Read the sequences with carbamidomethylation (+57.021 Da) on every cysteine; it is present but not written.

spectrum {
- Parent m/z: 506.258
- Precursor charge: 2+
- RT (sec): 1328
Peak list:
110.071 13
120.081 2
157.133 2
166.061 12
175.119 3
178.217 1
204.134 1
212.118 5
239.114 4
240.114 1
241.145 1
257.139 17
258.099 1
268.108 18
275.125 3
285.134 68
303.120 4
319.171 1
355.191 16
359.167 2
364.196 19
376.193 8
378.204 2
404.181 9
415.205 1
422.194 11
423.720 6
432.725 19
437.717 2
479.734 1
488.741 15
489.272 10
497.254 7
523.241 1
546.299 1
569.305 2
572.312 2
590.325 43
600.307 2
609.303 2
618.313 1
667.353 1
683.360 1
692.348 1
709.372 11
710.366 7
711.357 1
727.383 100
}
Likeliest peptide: FHHTIGGSR
Confidence: 99%
Modifications: none; Calculated mass: 1010.5046 Da; Backbone bonds with an ion: 7 of 8; Protein match: Large ribosomal subunit protein eL15 (RPL15, P61313); Residues: 180-188; Observed mass: 1010.501 Da
Peaks accounted for: 110.071: immonium H; 120.081: immonium F; 175.119: y1; 239.114: int HT; 257.139: a2; 275.125: int HH; 285.134: b2; 319.171: y3; 355.191: y7-H2O^2+; 359.167: y4-NH3; 364.196: y7^2+; 376.193: y4; 404.181: b3-H2O; 422.194: b3; 423.720: y8-H2O^2+; 432.725: y8^2+; 489.272: y5; 497.254: prec-H2O^2+; 523.241: b4; 572.312: y6-H2O; 590.325: y6; 618.313: b5-H2O; 709.372: y7-H2O; 727.383: y7

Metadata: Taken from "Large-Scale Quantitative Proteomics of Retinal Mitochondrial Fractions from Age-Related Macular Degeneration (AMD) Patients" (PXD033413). The sample material stems from Homo sapiens. Proteins were subjected to digestion with trypsin. The mass spectrometer was Orbitrap Fusion Lumos.